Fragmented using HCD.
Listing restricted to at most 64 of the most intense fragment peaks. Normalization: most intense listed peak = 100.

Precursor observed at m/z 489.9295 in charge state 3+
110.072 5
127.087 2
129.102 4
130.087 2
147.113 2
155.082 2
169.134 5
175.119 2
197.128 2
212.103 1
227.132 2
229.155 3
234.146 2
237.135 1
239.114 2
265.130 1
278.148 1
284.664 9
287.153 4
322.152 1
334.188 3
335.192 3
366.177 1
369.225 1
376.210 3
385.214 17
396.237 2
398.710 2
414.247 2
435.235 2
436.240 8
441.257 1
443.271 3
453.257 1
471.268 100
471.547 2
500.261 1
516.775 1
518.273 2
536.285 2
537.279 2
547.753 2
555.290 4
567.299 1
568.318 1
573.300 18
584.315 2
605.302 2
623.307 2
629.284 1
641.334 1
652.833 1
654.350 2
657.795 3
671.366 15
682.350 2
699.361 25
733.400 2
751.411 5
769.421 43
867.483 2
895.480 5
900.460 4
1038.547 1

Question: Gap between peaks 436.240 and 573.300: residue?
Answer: That is a gap of 137.060, so it matches histidine (H) (residue mass 137.059).

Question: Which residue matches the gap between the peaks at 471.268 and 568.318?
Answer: Observed 97.050, residue mass 97.053, matched to proline (P).

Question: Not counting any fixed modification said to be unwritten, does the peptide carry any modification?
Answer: None.

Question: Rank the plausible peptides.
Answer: RVASGPMPVHTTSK - near certain

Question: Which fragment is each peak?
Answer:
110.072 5 imm H
127.087 2 GP-CO internal
129.102 4 y1-H2O
130.087 2 y1-NH3
147.113 2 y1
155.082 2 GP internal
169.134 5 PV-CO internal
175.119 2 ?
197.128 2 PV internal
212.103 1 ?
227.132 2 b5-H2O^2
229.155 3 ?
234.146 2 y2
237.135 1 VH internal
239.114 2 HT internal
265.130 1 ?
278.148 1 y5-H2O^2
284.664 9 b6^2
287.153 4 y5^2
322.152 1 ?
334.188 3 PVH internal
335.192 3 y3
366.177 1 ?
369.225 1 ?
376.210 3 y7-H2O^2
385.214 17 y7^2
396.237 2 b4-H2O
398.710 2 b8^2
414.247 2 b4
435.235 2 PVHT internal
436.240 8 y4
441.257 1 ?
443.271 3 a5
453.257 1 b5-H2O
471.268 100 b5
471.547 2 ?
500.261 1 ?
516.775 1 b10^2
518.273 2 ?
536.285 2 PVHTT internal
537.279 2 ?
547.753 2 ?
555.290 4 y5-H2O
567.299 1 b11^2
568.318 1 b6
573.300 18 y5
584.315 2 ?
605.302 2 ?
623.307 2 ?
629.284 1 ?
641.334 1 ?
652.833 1 ?
654.350 2 ?
657.795 3 ?
671.366 15 a7
682.350 2 ?
699.361 25 b7
733.400 2 ?
751.411 5 y7-H2O
769.421 43 y7
867.483 2 a9
895.480 5 b9
900.460 4 y8
1038.547 1 ?

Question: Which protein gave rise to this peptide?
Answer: Protein FAM90A1 (FAM90A1, Q86YD7), residues 144 to 157 (not unique: other genes encoding it, 18).

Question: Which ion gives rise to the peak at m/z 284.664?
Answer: The ion observed at m/z 284.664 is b6^2. It represents the first 6 residues (RVASGP), charge 2+.

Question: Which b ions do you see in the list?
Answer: b4, b5, b6, b7, b8, b9, b10 and b11.

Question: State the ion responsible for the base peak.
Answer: That's b5 at m/z 471.268, in other words the first 5 residues (RVASG), charge 1+.